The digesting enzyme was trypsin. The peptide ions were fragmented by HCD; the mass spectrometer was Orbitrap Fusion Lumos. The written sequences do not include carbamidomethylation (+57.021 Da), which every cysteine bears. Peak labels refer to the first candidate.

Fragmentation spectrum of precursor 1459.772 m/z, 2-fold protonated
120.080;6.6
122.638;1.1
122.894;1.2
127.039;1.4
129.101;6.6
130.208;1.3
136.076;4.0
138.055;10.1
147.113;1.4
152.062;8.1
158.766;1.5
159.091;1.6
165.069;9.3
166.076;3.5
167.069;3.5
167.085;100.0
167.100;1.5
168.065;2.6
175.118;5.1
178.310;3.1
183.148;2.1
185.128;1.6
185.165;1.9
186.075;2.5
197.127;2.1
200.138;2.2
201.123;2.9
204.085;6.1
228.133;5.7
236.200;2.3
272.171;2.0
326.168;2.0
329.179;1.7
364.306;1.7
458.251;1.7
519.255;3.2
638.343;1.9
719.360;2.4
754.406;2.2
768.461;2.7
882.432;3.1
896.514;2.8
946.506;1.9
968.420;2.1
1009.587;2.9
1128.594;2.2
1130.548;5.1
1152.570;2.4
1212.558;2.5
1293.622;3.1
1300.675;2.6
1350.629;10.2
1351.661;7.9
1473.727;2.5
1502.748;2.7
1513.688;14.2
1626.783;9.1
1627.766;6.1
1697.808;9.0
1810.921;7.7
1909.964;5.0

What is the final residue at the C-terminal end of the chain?
Arginine (R)

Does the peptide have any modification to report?
No reportable modification.

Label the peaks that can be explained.
175.118 y1 +R, 519.255 y4 +SQE, 719.360 y6 +SI, 882.432 y7 +Y, 1130.548 y9 +TF, 1293.622 y10 +Y, 1350.629 y11 +G, 1513.688 y12 +Y, 1626.783 y13 +I, 1697.808 y14 +A, 1810.921 y15 +L, 1909.964 y16 +V, 228.133 b2 +NI, 768.461 b8, 896.514 b10 +GA, 1009.587 b11 +L, 638.343 b7-NH3, 200.138 a2, 329.179 internal ISQ, 120.080 imm F, 136.076 imm Y

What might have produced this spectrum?
- NIVTGLGIGALVLAIYGYTFYSISQER (probable)

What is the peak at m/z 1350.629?
m/z 1350.629 is y11: the last 11 residues (GYTFYSISQER), charge 1+.

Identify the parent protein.
Cytochrome c oxidase assembly factor 3 homolog, mitochondrial (COA3, Q9Y2R0), residues 57 to 83.

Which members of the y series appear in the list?
y1, y4, y6, y7, y9, y10, y11, y12, y13, y14, y15 and y16.

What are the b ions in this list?
b2, b8, b10 and b11.